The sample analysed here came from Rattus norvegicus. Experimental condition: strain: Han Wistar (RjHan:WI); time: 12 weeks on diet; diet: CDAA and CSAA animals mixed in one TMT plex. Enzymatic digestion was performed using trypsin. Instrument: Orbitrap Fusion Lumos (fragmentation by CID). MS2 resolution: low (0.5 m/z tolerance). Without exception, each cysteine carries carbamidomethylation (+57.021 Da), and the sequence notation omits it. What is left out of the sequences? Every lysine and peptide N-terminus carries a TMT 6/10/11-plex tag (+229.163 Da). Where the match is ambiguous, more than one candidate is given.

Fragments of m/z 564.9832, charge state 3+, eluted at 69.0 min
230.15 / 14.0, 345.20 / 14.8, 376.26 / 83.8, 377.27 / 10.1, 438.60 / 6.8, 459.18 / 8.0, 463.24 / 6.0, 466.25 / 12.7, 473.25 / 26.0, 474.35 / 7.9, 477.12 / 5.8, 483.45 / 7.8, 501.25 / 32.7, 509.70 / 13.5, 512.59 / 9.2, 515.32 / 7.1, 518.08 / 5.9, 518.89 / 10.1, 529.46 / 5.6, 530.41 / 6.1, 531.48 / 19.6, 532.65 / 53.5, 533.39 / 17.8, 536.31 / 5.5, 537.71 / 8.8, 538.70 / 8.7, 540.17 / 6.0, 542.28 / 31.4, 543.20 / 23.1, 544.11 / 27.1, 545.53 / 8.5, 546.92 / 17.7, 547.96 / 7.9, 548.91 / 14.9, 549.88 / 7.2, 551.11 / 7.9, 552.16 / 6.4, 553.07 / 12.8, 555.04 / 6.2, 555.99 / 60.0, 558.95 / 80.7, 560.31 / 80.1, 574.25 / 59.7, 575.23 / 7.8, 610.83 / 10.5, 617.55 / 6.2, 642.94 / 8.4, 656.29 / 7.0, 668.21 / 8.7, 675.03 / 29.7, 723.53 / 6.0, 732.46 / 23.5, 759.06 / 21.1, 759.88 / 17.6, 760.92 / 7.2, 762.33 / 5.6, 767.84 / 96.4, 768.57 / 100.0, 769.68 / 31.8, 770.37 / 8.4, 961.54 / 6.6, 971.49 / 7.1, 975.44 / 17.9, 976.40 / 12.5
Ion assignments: y1+ 376.26 | y2+ 473.25 | y3+ 560.31 | y5+ 762.33 | y8++ 675.03 | b1+ 345.20 | b2+ 459.18 | b3+ 574.25 | b4++ 466.25 | b5++ 509.70 | b7++ 610.83 | y3-H2O+ 542.28 | precursor-H2O+++ 558.95 | y1+ isotope 377.27 | y2+ isotope 474.35 | b3+ isotope 575.23
Matches: {"DNDKSDSPK": "confident, 99%"}
Theoretical neutral mass: 1691.9299 Da
Share of listed intensity explained: 37%
Cleavages seen: 8 of 8
From protein: Serine beta-lactamase-like protein LACTB, mitochondrial (Lactb, D3ZFJ6)
Taxon: Rattus norvegicus
Precursor neutral mass: 1691.928 Da